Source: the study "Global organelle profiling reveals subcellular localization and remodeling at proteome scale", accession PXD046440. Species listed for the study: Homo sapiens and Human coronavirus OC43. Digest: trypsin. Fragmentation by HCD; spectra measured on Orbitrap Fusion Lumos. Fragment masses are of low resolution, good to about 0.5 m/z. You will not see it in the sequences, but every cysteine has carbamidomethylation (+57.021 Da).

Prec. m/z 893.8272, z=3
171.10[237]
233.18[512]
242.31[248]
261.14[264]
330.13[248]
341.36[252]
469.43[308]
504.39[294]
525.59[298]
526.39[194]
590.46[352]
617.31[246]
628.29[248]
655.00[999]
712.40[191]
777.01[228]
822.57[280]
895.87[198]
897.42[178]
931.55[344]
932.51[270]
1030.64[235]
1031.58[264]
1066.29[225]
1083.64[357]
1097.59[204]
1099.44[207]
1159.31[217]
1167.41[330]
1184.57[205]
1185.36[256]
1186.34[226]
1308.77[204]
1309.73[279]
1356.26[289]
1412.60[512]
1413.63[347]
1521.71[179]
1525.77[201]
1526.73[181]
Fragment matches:
ion	m/z
y4	504.39
y5 +I	617.31
y8 +NSL	931.55
y9 +V	1030.64
y21++	1184.57
y22+++ +P	822.57
b9++	469.43
b11++ +LE	590.46
b12 +E	1308.77
b12++	655.00
b19++	1031.58
y6-H2O	712.40
y20-NH3++ or y20-H2O++	1097.59
Ranking:
* LTPRPTAAELEEVLQVNSLIQTQK selected as M+1, 0.30
Precursor neutral mass: 2678.460 Da (M+1 peak)